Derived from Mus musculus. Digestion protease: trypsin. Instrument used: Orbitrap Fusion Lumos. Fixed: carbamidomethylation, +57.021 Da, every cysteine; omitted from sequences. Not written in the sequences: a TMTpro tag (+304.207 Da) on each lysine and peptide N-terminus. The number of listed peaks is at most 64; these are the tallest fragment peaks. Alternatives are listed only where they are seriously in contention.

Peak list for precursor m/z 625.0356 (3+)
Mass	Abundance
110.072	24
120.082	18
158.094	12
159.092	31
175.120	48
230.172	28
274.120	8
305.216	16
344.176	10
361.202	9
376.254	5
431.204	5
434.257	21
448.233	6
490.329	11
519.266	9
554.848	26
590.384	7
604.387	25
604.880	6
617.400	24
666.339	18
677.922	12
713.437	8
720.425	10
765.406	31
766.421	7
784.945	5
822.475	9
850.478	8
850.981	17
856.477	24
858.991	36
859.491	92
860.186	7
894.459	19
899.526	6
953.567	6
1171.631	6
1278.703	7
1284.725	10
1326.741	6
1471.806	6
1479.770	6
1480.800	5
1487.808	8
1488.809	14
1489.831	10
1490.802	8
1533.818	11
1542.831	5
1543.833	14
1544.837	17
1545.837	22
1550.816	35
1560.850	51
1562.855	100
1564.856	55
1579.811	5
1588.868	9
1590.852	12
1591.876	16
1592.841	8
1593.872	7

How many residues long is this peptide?
10 residues in total.

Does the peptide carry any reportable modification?
None.

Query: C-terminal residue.
That is arginine (R).

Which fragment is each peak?
175.12 -> y1; 361.20 -> y2; 448.23 -> y3; 519.27 -> y4; 666.34 -> y5; 765.41 -> y6; 894.46 -> y7; 1326.74 -> y8; 720.43 -> y9(2+); 434.26 -> b1; 490.33 -> b3(2+); 554.85 -> b4(2+); 604.39 -> b5(2+); 677.92 -> b6(2+); 713.44 -> b7(2+); 158.09 -> y1-NH3; 344.18 -> y2-NH3; 431.20 -> y3-NH3; 120.08 -> Imm-F; 159.09 -> Imm-W; 305.22 -> cleaved tag

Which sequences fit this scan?
ELKEVFASWR
Confidence: firm, 99%
Alternative assignments: -

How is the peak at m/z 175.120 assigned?
That peak, m/z 175.120, is y1: the last residue (R), charge 1+.